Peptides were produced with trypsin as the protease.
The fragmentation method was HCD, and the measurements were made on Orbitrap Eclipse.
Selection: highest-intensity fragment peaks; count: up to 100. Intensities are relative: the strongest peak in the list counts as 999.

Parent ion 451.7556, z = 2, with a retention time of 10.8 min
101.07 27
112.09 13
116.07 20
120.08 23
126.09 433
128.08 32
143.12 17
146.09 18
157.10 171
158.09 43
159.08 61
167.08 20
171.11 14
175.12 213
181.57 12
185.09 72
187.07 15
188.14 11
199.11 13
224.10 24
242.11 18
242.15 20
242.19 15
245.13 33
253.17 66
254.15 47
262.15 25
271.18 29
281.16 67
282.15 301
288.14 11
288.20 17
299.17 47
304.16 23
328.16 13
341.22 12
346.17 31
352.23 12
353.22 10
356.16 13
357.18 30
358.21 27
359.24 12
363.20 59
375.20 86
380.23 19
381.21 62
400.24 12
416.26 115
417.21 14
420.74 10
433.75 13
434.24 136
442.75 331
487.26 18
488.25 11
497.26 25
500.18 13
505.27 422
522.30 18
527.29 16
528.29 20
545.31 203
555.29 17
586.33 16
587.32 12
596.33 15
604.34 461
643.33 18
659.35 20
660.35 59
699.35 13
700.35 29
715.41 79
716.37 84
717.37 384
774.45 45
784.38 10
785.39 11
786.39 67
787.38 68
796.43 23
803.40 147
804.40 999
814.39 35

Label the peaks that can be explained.
- 175.12: y1 +R
- 262.15: y2 +S
- 363.20: y3 +T
- 434.24: y4 +A
- 505.27: y5 +A
- 604.34: y6 +V
- 774.45: y7 +K[+42.0106]
- 299.17: b2 +QK[+42.0106]
- 158.09: y1-NH3
- 245.13: y2-NH3
- 346.17: y3-NH3
- 417.21: y4-NH3
- 487.26: y5-H2O
- 488.25: y5-NH3
- 586.33: y6-H2O
- 587.32: y6-NH3
- 281.16: b2-H2O
- 282.15: b2-NH3
- 380.23: b3-H2O
- 381.21: b3-NH3
- 522.30: b5-H2O
- 101.07: a1
- 271.18: a2
- 442.75: p-H2O^2+
- 242.15: VAA internal
- 341.22: K[+42.0106]VA internal
- 112.09: immonium R-NH3
- 126.09: immonium K(ac)-NH3
- 143.12: immonium K(ac)

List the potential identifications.
  QK[+42.0106]VAATSR | high

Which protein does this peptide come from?
Large ribosomal subunit protein eL24A (RPL24A, P04449), residues 148 to 155 (shared; other genes: 1).

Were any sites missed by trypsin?
It has none.

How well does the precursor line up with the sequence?
The calculated m/z is 451.7563, so the error is -1.6 ppm.

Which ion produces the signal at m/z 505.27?
The m/z 505.27 peak is y5, meaning the last 5 residues (AATSR), charge 1+.